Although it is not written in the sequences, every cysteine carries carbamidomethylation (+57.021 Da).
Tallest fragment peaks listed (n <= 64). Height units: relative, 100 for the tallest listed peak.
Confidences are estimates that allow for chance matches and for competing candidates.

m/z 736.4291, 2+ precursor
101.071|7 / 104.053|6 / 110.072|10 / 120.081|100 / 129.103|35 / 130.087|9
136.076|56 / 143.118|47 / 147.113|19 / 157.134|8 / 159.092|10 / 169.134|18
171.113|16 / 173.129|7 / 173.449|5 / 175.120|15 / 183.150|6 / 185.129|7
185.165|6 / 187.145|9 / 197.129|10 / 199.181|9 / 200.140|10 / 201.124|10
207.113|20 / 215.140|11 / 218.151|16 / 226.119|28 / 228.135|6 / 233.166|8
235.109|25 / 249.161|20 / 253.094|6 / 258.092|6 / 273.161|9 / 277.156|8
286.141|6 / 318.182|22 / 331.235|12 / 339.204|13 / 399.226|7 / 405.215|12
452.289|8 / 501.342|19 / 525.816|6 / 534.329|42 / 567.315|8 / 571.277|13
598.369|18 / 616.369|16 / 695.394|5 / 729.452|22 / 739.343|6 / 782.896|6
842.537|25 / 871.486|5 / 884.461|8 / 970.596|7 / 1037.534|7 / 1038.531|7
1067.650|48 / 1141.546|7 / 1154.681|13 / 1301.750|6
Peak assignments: [(147.113, "y1 +K"), (218.151, "y2 +A"), (331.235, "y3 +I"), (501.342, "y5 +GI"), (616.369, "y6 +D"), (729.452, "y7 +I"), (842.537, "y8 +L"), (970.596, "y9 +Q"), (1067.650, "y10 +P"), (534.329, "y10 2+"), (1154.681, "y11 +S"), (1301.750, "y12 +F"), (171.113, "b2 +GI"), (318.182, "b3 +F"), (405.215, "b4 +S"), (129.103, "y1-H2O"), (130.087, "y1-NH3"), (200.140, "y2-H2O"), (201.124, "y2-NH3"), (525.816, "y10-NH3 2+"), (143.118, "a2"), (157.134, "internal IA-CO"), (185.129, "internal IA"), (207.113, "internal FS-CO"), (226.119, "internal PQ"), (235.109, "internal FS"), (286.141, "internal IDG"), (339.204, "internal PQL"), (399.226, "internal LIDG"), (452.289, "internal PQLI"), (567.315, "internal PQLID"), (101.071, "imm Q"), (120.081, "imm F")]
Putative peptide: GIFSPQLIDGIIAK [very high, 99%]
Modified residues: none | Formula: C69H114N16O19 | Theoretical neutral mass: 1470.8446 Da | Precursor mass error: -0.7 ppm | Intensity explained: 67% | Backbone bonds with an ion: 11 of 13 | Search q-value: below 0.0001 | Precursor neutral mass: 1470.844 Da | Order not fixed by the main ion series: G1-I2, G10-I11

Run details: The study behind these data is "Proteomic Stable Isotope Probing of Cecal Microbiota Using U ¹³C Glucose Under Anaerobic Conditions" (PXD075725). Sample conditions: organism: mouse cecal microbiota; treatment: 100% U-13C glucose labelling; medium: deoxygenated M9 medium with 0.3 g/L sodium thioglycolate; setting: anaerobic incubation. The peptides come from proteins digested with trypsin. The peptide ions were fragmented by HCD; the mass spectrometer was Orbitrap Fusion Lumos.